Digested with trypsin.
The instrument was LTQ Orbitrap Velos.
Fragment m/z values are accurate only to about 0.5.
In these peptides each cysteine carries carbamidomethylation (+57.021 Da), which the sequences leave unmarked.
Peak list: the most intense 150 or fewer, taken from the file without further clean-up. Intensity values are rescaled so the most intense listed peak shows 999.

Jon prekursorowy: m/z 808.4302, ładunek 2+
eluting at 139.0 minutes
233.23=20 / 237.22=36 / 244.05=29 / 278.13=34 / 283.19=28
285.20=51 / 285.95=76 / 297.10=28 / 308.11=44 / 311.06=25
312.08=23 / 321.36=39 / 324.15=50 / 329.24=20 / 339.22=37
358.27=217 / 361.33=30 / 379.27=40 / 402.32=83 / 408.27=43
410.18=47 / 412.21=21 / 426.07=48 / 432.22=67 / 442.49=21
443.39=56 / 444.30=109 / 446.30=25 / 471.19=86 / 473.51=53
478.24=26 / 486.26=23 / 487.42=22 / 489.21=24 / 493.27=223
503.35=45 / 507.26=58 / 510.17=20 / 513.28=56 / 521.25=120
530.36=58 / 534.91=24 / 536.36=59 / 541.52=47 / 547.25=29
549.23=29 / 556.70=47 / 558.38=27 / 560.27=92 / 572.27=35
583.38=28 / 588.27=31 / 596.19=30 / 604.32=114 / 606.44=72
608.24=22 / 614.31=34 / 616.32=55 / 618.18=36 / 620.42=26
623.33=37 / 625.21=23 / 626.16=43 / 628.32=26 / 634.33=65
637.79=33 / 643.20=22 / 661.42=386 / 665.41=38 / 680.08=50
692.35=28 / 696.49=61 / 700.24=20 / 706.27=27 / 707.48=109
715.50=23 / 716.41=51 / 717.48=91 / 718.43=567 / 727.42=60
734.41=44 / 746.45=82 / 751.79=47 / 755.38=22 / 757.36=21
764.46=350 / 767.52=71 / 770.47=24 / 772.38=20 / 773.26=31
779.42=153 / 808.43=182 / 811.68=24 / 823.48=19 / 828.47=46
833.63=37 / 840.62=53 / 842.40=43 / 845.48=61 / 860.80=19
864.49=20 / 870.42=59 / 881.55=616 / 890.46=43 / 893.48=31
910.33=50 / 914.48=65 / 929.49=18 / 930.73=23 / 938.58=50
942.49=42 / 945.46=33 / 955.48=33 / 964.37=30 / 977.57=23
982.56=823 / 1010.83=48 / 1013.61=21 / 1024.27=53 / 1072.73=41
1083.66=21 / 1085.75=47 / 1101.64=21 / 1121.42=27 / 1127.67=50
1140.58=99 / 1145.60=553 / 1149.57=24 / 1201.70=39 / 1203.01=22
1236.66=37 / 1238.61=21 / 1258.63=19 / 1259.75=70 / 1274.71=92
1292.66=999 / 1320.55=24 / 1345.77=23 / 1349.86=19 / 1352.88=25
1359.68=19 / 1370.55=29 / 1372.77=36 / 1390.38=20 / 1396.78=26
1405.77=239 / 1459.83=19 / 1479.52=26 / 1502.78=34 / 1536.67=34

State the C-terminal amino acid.
Lysine (K)

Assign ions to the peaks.
mz,ion
432.22,y4
560.27,y6
661.42,y7
718.43,y8
881.55,y9
982.56,y10
1145.60,y11
1292.66,y12
1405.77,y13
1502.78,y14
634.33,b5
955.48,b8
358.27,y3-NH3
864.49,y9-NH3
1274.71,y12-H2O
616.32,b5-H2O
717.48,b6-H2O
443.39,a4
606.44,a5
707.48,a6
471.19,b4 or y5-H2O

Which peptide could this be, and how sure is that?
{"IPIFYTYGTAGGEVK": "99%"}

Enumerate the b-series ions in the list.
b5 and b8.

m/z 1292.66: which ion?
Ion: y12. m/z: 1292.66. Corresponds to the last 12 residues (FYTYGTAGGEVK), charge 1+.

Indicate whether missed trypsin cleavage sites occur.
No.